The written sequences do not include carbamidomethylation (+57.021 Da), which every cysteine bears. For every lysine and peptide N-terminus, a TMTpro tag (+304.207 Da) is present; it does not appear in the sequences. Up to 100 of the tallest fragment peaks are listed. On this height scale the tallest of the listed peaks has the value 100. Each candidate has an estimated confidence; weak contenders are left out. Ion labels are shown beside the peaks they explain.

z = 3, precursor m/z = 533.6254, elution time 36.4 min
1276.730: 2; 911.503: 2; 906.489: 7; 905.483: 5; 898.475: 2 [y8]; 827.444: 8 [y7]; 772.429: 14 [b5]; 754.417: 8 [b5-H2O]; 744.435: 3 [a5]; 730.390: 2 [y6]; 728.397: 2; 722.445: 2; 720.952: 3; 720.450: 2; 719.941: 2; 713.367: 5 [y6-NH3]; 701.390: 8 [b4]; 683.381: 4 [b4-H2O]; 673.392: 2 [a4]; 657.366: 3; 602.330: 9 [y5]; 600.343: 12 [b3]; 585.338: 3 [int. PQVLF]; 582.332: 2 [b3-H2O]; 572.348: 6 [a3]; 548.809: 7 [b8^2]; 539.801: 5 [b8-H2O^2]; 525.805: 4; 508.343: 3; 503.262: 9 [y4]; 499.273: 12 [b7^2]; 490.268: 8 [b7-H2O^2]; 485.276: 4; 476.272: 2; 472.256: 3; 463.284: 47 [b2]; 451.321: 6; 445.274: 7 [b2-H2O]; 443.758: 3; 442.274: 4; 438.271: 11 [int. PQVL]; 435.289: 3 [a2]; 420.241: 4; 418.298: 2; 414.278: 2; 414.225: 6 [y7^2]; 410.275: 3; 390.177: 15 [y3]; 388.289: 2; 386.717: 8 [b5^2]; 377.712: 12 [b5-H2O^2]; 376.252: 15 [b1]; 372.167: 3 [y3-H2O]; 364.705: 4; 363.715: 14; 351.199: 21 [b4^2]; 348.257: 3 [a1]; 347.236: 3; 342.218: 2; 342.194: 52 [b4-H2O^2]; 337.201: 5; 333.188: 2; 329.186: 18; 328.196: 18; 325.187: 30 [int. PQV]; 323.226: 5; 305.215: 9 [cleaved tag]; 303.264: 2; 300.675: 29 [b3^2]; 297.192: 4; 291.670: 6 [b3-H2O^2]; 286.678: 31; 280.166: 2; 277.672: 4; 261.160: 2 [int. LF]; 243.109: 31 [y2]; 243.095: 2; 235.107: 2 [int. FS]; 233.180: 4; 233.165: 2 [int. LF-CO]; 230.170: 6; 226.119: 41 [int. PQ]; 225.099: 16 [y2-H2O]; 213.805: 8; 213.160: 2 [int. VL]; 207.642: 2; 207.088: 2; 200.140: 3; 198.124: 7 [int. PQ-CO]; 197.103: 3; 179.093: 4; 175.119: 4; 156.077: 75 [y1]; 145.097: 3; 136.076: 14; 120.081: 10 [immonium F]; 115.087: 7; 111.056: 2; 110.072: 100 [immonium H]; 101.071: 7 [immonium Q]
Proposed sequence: ASHTAPQVLFSH
Assignment confidence: 99%
Lower-ranked matches: n/a
Modifications: only the fixed ones; Formula: C66[13C]7H112N18[15N]2O20; Error: +0.4 ppm; Intensity explained: 74%; Protein's organism: Homo sapiens; Peptide ends: one end was not made by the enzyme

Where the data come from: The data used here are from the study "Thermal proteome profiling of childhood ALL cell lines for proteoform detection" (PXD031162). The specimen is from Homo sapiens. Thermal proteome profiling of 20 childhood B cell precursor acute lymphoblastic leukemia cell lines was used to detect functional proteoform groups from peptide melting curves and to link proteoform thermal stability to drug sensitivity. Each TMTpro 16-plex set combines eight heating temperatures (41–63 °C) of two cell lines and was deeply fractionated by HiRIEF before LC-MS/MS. Conditions of this sample: material: cells; health: childhood B cell precursor acute lymphoblastic leukemia; extract: soluble protein after heat treatment; fraction: 55. Digestion protease: trypsin. Mass spectrometer: Q Exactive HF. Fragmentation method: HCD.